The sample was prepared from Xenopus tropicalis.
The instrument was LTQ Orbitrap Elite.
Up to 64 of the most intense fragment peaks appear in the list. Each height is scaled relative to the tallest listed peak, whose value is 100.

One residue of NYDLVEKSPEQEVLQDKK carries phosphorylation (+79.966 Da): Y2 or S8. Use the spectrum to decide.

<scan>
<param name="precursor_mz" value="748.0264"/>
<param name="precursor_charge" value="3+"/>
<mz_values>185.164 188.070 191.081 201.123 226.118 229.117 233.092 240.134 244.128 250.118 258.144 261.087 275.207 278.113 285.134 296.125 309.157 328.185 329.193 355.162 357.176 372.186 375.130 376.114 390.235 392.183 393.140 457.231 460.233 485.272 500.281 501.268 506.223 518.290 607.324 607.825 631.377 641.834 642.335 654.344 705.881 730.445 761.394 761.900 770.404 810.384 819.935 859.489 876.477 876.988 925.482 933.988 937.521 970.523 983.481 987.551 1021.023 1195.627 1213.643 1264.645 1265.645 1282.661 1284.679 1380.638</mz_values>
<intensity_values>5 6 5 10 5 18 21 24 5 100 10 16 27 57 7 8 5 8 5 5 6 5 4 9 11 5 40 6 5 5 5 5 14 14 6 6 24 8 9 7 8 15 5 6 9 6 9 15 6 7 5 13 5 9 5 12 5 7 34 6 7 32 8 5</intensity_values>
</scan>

Site assignment: S8 (NYDLVEKS(ph)PEQEVLQDKK). What is seen for b2 at 278.113, b3 at 393.140 and y11 at 1380.638 fits S8 and does not fit Y2.

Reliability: 99%
Peak annotations: 275.207 [y2] | 390.235 [y3] | 518.290 [y4] | 631.377 [y5] | 730.445 [y6] | 859.489 [y7] | 987.551 [y8] | 1213.643 [y10] | 607.324 [y10++] | 1380.638 [y11] | 278.113 [b2] | 393.140 [b3] | 506.223 [b4] | 500.281 [y4-H2O] | 501.268 [y4-NH3] | 970.523 [y8-NH3] | 485.272 [y8-H2O++] | 1195.627 [y10-H2O] | 1282.661 [y11-H3PO4] | 641.834 [y11-H3PO4++] | 705.881 [y12-H3PO4++] | 770.404 [y13-H3PO4++] | 810.384 [y13-H2O++] | 819.935 [y14-H3PO4++] | 876.477 [y15-H3PO4++] | 933.988 [y16-H3PO4++] | 261.087 [b2-NH3] | 375.130 [b3-H2O] | 376.114 [b3-NH3] | 250.118 [a2] | 201.123 [int. DL-CO] | 229.117 [int. DL] | 240.134 [int. EK-H2O] | 244.128 [int. DK] | 258.144 [int. EK] | 328.185 [int. DLV] | 355.162 [int. PEQ] | 357.176 [int. QEV] | 372.186 [int. QDK] | 392.183 [int. YDL] | 457.231 [int. DLVE] | 607.825 [y10++ 13C] | 642.335 [y11-H3PO4++ 13C] | 876.988 [y15-H3PO4++ 13C]